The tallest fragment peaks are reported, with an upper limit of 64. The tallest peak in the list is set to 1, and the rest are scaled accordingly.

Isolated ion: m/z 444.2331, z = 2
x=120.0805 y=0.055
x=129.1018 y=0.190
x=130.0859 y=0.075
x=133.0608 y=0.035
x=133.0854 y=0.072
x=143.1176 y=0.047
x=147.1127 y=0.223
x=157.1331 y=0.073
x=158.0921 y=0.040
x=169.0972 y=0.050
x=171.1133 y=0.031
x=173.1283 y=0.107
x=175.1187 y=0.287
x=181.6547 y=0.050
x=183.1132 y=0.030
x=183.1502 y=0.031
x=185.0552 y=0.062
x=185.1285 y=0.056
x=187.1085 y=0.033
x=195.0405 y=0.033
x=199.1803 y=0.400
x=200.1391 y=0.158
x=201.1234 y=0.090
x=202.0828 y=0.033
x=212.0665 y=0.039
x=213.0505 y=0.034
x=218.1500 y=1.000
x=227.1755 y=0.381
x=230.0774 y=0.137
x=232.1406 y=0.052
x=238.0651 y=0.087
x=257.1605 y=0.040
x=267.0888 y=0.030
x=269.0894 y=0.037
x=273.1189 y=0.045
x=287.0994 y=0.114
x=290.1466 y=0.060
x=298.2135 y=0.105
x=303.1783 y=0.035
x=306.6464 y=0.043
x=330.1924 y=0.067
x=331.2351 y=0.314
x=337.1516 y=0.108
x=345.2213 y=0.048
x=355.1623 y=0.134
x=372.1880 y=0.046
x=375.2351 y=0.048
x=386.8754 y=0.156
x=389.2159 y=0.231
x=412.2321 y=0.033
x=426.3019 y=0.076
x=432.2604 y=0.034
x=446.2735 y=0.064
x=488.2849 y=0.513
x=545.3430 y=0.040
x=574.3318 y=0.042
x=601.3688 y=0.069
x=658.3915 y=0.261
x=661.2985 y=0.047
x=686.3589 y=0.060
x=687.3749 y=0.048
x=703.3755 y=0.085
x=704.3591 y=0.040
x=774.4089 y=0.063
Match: DNGLVVDR, 0.99
Calculated mass: 886.4508 Da | Precursor mass error: +0.9 ppm | Intensity explained: 27% | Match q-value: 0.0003 | Source protein: Probable arylsulfatase AtsB (Aryl-sulfate sulphohydrolase) (Sulfatase) (atsB, O65931) | Residues: 916-923 | Taxon: Mycobacterium tuberculosis | Residues whose order the peaks leave open: D1-N2
What each peak is: 158.0921 is y1-NH3, 175.1187 is y1, 202.0828 is a2, 212.0665 is b2-H2O, 213.0505 is b2-NH3, 230.0774 is b2, 269.0894 is b3-H2O, 273.1189 is y2-NH3, 287.0994 is b3, 290.1466 is y2, 372.1880 is y3-NH3, 389.2159 is y3, 488.2849 is y4, 601.3688 is y5, 658.3915 is y6

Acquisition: The specimen is from Mycobacterium tuberculosis H37Rv. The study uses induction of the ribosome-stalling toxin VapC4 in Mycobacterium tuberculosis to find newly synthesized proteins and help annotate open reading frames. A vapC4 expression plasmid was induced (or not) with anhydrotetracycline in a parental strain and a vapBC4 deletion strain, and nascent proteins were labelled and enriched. Proteolysis was carried out with trypsin. For these measurements the instrument was Orbitrap Eclipse.